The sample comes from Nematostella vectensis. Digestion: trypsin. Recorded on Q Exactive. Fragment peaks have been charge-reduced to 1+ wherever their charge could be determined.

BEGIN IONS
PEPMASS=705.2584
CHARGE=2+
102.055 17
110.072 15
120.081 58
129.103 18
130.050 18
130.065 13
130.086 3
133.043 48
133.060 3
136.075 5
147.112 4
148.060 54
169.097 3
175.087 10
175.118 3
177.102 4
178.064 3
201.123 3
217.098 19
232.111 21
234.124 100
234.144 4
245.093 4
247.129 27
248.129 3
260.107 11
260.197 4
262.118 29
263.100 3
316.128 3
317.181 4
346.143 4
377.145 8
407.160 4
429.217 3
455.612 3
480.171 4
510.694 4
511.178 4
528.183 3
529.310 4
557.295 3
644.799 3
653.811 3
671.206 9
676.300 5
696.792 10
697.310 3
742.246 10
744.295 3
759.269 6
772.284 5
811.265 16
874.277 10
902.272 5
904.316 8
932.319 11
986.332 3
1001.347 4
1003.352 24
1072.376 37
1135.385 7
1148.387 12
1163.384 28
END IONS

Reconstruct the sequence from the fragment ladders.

The precursor, m/z 705.2584 with charge state 2+, has neutral mass 1408.502 Da.

From the C-terminus, the y series, with water plus one proton (19.018) as its origin:
y1 148.060: +129.042 = E
y2 247.129: +99.069 = V
y3 407.160: +160.031 = C(+57.02)
y 904.316: +497.156 = an open gap
y 1148.387: +244.071 = a gap that could be D + E, or M(+15.99) + P
Interval from the last y ion to the full peptide (MH+): 261.12 = a gap that could be F + N

The b ions, taken from the N-terminus, build up from a proton (1.007):
b2 262.118: +261.111 = a gap that could be F + N
b3 377.145: +115.027 = D
b 772.284: +395.139 = an open gap
b 932.319: +160.035 = C(+57.02)
b 1003.352: +71.033 = A
b 1163.384: +160.032 = C(+57.02)
From: last b ion; to: whole peptide (MH+ - H2O); difference: 228.11 = a gap that could be D + L/I, or E + V

Across the two ladders, b 377.145 to the complement of y 904.316: 129.06 = E
Across the two ladders, b 772.284 to the complement of y 904.316: 266.08 = a gap that could be E + H

These singly charged ions give only part of the sequence: (261.111 Da)DE(266.08 Da)C[Carbamidomethyl]AC[Carbamidomethyl]VE.

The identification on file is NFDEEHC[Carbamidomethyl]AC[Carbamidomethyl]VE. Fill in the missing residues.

NF accounts for the 261.111 gap (calc. 261.111).
EH accounts for the 266.08 gap (calc. 266.102).
Its calculated mass is 1408.502 Da, and the precursor gives 1408.502.

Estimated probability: 99%
Annotated peaks: {"E immonium": 102.055, "H immonium": 110.072, "F immonium": 120.081, "y1-H2O": 130.050, "C(cam) immonium": 133.043, "y1": 148.060, "C[Carbamidomethyl]V-CO internal": 232.111, "a2": 234.124, "b2-NH3": 245.093, "y2": 247.129, "C[Carbamidomethyl]V internal": 260.107, "b2": 262.118, "FD internal": 263.100, "b3": 377.145, "y3": 407.160, "DEEH internal": 511.178, "a6": 744.295, "b6": 772.284, "y7": 904.316, "b7": 932.319, "b8-NH3": 986.332, "b8": 1003.352, "a9": 1135.385, "y9": 1148.387, "b9": 1163.384}